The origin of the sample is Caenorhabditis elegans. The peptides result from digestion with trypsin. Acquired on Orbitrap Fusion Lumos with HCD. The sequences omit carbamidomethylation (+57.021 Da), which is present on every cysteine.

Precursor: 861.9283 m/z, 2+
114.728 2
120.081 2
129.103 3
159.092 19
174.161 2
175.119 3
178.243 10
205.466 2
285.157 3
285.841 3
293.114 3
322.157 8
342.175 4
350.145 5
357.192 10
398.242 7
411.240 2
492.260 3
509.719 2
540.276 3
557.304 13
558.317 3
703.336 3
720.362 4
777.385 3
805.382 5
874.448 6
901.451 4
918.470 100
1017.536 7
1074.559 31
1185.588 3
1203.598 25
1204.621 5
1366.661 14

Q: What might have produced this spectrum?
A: GIWYEGVPTYPTPSR 99%

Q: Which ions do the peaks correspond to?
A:
159.092  Imm-W
175.119  y1
293.114  int(YE)
342.175  y3-NH3
357.192  b3
540.276  y5-NH3
557.304  y5
703.336  y6-NH3
720.362  y6
805.382  b7
918.470  y8
1017.536  y9
1074.559  y10
1185.588  y11-H2O
1203.598  y11
1366.661  y12

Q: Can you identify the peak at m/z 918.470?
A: You are looking at y8 at m/z 918.470, which corresponds to the last 8 residues (PTYPTPSR), charge 1+.

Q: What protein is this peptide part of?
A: Acetyl-coenzyme A synthetase (acs-19, Q18496), residues 358 to 372.